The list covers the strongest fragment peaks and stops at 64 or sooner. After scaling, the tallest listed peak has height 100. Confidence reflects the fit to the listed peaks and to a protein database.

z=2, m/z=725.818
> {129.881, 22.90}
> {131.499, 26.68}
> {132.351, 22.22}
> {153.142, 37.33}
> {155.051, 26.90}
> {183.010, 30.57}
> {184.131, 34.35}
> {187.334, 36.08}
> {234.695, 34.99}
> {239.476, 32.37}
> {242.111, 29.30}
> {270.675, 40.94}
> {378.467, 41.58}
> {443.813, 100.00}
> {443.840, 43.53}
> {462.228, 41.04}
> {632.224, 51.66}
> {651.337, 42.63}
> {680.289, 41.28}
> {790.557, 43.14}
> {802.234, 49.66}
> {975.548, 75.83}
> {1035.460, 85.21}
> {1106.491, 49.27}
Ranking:
#1 SEQASEDLETADR	90%
Theoretical neutral mass: 1449.6219 Da
Intensity explained: 17%
Bonds covered: 3 of 12
Matched peaks:
- y(4), 462.228
- y(9), 1035.460
- y(10), 1106.491

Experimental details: Organism of origin: Arabidopsis thaliana. Recorded for this sample: strain: Col-0; extract: anti-YFP co-immunoprecipitate. Proteolysis was carried out with trypsin. The instrument in this experiment was Q Exactive. Multiply charged fragments may be listed at their singly charged m/z, since the data were charge-deconvoluted.